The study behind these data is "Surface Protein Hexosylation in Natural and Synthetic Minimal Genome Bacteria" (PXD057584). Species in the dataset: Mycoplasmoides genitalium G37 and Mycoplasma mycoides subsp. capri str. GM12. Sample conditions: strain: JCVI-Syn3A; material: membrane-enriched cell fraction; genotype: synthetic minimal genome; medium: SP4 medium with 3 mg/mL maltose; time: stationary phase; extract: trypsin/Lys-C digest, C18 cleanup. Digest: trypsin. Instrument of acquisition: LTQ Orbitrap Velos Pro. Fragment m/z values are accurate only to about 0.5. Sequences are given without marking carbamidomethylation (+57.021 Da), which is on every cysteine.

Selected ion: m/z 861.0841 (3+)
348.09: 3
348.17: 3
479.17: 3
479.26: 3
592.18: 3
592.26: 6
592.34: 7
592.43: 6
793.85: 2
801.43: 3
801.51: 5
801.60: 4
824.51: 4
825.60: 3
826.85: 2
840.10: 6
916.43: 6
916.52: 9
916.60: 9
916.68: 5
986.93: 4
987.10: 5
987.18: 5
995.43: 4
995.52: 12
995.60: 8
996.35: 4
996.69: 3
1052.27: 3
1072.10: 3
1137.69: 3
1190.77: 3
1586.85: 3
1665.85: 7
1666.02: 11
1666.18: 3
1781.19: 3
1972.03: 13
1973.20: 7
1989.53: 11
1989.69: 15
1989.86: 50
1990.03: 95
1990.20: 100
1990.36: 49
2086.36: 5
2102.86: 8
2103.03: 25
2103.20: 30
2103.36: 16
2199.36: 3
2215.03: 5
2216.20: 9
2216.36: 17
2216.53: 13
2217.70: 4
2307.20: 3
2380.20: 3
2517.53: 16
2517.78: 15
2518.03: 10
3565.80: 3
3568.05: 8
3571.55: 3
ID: DSYLLPVLKDEDNYDFSYSGLK, probability 60%
Observed mass: 2580.230 Da
Ion assignments:
348.09: 3 b3-H2O
348.17: 3 ?
479.17: 3 ?
479.26: 3 b4
592.18: 3 ?
592.26: 6 ?
592.34: 7 b5
592.43: 6 ?
793.85: 2 y20^3+
801.43: 3 ?
801.51: 5 y7
801.60: 4 ?
824.51: 4 b14-H2O^2+
825.60: 3 ?
826.85: 2 ?
840.10: 6 ?
916.43: 6 ?
916.52: 9 y8
916.60: 9 ?
916.68: 5 ?
986.93: 4 ?
987.10: 5 ?
987.18: 5 ?
995.43: 4 ?
995.52: 12 y17^2+
995.60: 8 ?
996.35: 4 ?
996.69: 3 ?
1052.27: 3 y18^2+
1072.10: 3 ?
1137.69: 3 ?
1190.77: 3 ?
1586.85: 3 ?
1665.85: 7 ?
1666.02: 11 b14
1666.18: 3 ?
1781.19: 3 ?
1972.03: 13 y17-H2O
1973.20: 7 y17-H2O isotope
1989.53: 11 ?
1989.69: 15 ?
1989.86: 50 ?
1990.03: 95 ?
1990.20: 100 y17
1990.36: 49 ?
2086.36: 5 ?
2102.86: 8 ?
2103.03: 25 ?
2103.20: 30 y18
2103.36: 16 ?
2199.36: 3 ?
2215.03: 5 ?
2216.20: 9 ?
2216.36: 17 y19
2216.53: 13 ?
2217.70: 4 ?
2307.20: 3 ?
2380.20: 3 ?
2517.53: 16 ?
2517.78: 15 ?
2518.03: 10 ?
3565.80: 3 ?
3568.05: 8 ?
3571.55: 3 ?